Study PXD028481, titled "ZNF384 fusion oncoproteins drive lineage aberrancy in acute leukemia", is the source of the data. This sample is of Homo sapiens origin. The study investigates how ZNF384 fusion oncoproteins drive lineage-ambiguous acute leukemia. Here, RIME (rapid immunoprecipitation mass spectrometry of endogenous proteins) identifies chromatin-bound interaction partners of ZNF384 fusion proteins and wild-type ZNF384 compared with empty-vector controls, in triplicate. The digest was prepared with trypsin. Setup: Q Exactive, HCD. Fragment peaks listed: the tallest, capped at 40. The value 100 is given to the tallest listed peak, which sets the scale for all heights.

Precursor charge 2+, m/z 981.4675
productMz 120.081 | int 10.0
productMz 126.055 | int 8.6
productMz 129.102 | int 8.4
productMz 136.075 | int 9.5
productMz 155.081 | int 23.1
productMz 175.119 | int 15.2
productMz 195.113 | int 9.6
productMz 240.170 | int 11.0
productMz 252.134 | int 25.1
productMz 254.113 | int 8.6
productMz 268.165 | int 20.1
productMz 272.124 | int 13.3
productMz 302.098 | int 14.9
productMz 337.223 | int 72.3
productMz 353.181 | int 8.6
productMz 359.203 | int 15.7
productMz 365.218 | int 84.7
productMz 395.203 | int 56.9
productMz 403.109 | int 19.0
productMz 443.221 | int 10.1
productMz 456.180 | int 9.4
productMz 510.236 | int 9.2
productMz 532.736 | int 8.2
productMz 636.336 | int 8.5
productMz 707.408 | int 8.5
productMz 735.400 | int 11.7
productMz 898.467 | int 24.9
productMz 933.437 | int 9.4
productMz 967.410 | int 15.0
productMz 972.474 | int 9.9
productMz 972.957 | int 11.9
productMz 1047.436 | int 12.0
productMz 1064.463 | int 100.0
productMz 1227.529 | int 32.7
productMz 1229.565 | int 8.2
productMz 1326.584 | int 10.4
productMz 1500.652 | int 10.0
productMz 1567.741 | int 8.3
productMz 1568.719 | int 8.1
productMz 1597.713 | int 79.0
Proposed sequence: PPGLPSSVYPPSSGEDYGR (secure)
PTMs: none
Formula: C87H128N22O30
Calculated monoisotopic mass: 1960.9167 Da
Bond coverage: 11 of 18
Protein: Transcription factor E2-alpha (TCF3, P15923)
Protein's organism: Homo sapiens
Termini: one end was not made by the enzyme
Order not fixed by the main ion series: P11-E15, Y17-G18
Labelled peaks:
175.119: y1
395.203: y3
510.236: y4
967.410: y9
1064.463: y10
532.736: y10++
1227.529: y11
1326.584: y12
1500.652: y14
1597.713: y15
195.113: b2
252.134: b3
365.218: b4
636.336: b7
735.400: b8
898.467: b9
1567.741: b16
1047.436: y10-NH3
337.223: a4
707.408: a8
972.957: precursor-NH3++
155.081: internal-PG
254.113: internal-PSS-H2O
268.165: internal-PGL
272.124: internal-PSS
302.098: internal-GED
136.075: Imm-Y